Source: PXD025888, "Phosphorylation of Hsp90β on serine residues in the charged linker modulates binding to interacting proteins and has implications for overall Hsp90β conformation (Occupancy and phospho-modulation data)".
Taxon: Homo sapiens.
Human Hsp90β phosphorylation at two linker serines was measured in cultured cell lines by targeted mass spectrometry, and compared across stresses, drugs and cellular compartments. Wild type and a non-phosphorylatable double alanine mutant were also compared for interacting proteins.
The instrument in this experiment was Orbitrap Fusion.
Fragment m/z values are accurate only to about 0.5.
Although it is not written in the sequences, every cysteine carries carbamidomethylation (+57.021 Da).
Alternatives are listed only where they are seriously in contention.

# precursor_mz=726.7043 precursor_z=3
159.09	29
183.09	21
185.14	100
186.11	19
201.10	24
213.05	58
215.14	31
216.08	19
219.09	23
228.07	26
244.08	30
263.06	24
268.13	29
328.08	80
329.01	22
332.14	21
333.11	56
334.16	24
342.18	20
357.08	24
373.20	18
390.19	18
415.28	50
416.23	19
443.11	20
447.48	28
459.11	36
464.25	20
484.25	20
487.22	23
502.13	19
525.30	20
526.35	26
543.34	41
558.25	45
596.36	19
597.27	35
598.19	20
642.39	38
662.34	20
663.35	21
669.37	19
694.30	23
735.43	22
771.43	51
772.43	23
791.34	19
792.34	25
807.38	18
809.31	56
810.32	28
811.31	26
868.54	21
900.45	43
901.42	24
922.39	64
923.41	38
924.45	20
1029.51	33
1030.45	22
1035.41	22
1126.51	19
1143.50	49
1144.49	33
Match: DPDMVK(+8)DIINEEEVQFLK(+8), 99%
Mods: a heavy SILAC label on K6 and a heavy SILAC label on K18; Molecular formula: C83[13C]12H152N18[15N]4O33S; Calculated monoisotopic mass: 2177.0897 Da; Error: +0.6 ppm; Backbone bonds with an ion: 15 of 17; Stretches of unproven order: D1-P2, L17-K18
Peaks accounted for:
ion	m/z
a2	185.14
b3	328.08
b8	922.39
b2	213.05
b7	809.31
y6	771.43
y3	415.28
y9	1143.50
b5	558.25
y7	900.45
y4	543.34
b8 M+1	923.41
y5	642.39
b4	459.11
y8	1029.51
y9 M+1	1144.49
y2	268.13
b7 M+1	810.32
b7-NH3	792.34
y7 M+1	901.42
y6 M+1	772.43
b6	694.30
y8 M+1	1030.45
b9	1035.41
y4-H2O	525.30
y9-NH3	1126.51
b7-H2O	791.34
y3 M+1	416.23